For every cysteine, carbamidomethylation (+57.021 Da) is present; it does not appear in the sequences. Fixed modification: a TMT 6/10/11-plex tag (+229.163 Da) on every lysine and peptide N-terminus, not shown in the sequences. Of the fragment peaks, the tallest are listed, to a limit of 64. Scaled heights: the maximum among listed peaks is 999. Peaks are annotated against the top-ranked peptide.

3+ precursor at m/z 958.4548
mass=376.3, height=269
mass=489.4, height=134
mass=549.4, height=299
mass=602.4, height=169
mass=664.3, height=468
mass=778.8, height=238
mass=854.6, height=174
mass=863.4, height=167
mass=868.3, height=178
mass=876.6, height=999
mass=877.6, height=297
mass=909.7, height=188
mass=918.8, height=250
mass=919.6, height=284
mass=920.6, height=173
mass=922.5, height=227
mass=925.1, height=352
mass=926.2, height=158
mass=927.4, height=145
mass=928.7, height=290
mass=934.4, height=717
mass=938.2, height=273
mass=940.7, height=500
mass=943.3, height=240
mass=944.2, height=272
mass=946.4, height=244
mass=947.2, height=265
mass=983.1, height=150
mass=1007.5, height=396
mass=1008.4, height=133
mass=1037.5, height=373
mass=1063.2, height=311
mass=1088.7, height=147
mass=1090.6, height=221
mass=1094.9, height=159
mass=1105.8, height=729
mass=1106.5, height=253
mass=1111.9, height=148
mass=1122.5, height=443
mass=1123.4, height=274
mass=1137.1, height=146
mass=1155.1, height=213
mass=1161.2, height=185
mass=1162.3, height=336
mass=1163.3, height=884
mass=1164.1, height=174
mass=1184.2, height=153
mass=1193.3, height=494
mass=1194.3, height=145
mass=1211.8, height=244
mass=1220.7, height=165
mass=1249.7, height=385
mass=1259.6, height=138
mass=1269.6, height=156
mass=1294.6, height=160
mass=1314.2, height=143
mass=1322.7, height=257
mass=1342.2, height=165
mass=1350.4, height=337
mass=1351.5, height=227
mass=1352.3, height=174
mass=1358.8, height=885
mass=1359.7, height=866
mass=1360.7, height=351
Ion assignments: 376.3 y1 | 489.4 y2 | 602.4 y3 | 877.6 y5 | 1037.5 y6 | 1259.6 y8 | 876.6 y12++ | 934.4 y13++ | 1105.8 y16++ | 1163.3 y17++ | 1220.7 y18++ | 1294.6 y19++ | 549.4 b3 | 664.3 b4 | 1007.5 b7 | 1122.5 b8 | 1269.6 b9 | 1063.2 b16++ | 1193.3 b18++ | 1249.7 b19++ | 1184.2 b18-H2O++ | 1008.4 b7 isotope | 1123.4 b8 isotope
Rank 1: GFDDNNDDFLTMAECQFIIK + a sodium ion in place of a proton (+21.982 Da) (site open), probable
Protein: Anoctamin-10 (ANO10, Q9NW15) | Protein positions: 110-129 | Taxon: Homo sapiens | Neutral mass: 2872.343 Da

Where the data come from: The sample was prepared from Homo sapiens. Digestion protease: trypsin. These are CID spectra acquired on Orbitrap Fusion Lumos. Fragments were measured at unit resolution, so match them within 0.5 m/z.